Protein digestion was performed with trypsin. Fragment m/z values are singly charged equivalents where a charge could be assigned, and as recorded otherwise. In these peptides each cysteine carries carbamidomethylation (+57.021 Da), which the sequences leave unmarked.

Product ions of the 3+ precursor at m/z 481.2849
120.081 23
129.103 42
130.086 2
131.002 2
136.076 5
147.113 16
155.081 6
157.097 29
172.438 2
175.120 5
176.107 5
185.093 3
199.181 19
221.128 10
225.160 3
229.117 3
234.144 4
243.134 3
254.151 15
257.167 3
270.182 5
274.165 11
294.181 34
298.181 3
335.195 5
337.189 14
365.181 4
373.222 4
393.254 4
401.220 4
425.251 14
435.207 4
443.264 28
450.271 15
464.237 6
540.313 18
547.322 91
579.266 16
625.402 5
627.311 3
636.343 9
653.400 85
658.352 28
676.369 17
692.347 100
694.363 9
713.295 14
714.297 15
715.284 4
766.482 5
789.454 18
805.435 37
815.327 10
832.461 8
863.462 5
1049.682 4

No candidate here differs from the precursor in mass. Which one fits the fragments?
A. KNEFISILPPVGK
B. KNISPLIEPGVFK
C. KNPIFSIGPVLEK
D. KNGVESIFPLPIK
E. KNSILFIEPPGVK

Candidate B. b and y ion matches: 2 for A, 12 for B, 1 for C, 1 for D and 2 for E.

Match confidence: 99%
Interpreted peaks: [(120.08, "Imm-F"), (129.10, "y1-18"), (130.09, "y1-17"), (147.11, "y1"), (155.08, "int PG"), (157.10, "int GV"), (185.09, "int SP"), (243.13, "int IE"), (254.15, "int PGV"), (274.17, "y5^2+"), (294.18, "y2"), (393.25, "y3"), (401.22, "int PGVF"), (425.25, "b4-18"), (443.26, "b4"), (450.27, "y4"), (540.31, "b5"), (547.32, "y5"), (625.40, "a6"), (653.40, "b6"), (658.35, "y6-18"), (676.37, "y6"), (766.48, "b7"), (789.45, "y7")]